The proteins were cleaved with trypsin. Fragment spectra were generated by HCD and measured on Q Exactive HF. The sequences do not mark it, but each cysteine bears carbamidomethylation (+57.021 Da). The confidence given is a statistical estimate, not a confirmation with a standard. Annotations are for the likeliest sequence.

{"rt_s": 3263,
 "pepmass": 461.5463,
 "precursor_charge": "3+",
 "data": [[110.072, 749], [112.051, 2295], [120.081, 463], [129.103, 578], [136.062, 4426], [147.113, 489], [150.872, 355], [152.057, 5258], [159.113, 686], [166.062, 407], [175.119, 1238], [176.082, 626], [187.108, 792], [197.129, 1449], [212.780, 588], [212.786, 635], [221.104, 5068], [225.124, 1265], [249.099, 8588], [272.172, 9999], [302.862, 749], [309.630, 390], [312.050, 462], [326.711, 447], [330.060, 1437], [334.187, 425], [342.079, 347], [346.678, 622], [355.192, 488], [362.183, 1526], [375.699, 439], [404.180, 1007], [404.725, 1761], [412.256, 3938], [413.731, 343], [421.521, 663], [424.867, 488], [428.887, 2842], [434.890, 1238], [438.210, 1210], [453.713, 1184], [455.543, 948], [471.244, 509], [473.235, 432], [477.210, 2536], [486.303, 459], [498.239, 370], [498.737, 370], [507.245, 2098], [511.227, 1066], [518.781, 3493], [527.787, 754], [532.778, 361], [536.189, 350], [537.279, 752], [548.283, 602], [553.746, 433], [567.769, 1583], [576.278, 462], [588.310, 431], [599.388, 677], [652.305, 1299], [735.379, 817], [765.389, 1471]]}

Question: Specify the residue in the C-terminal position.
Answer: Arginine [R].

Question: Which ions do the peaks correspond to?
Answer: 175.12 y1 +R; 272.17 y2 +P; 404.18 y6(2+); 453.71 y7(2+) +V; 511.23 y8(2+) +D; 567.77 y9(2+) +L; 249.10 b2 +(pyro)-QH; 362.18 b3 +L; 477.21 b4 +D; 576.28 b5 +V; 536.19 y4-18; 355.19 y6-98(2+); 404.73 y7-98(2+); 518.78 y9-98(2+); 507.25 b9-98(2+); 221.10 a2; 334.19 a3; 548.28 a5; 428.89 precursor-98(3+); 455.54 precursor-18(3+); 197.13 internal VP; 110.07 H immonium

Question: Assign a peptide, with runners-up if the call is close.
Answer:
* (pyro)-QHLDVPRDS(ph)PR, probability 0.99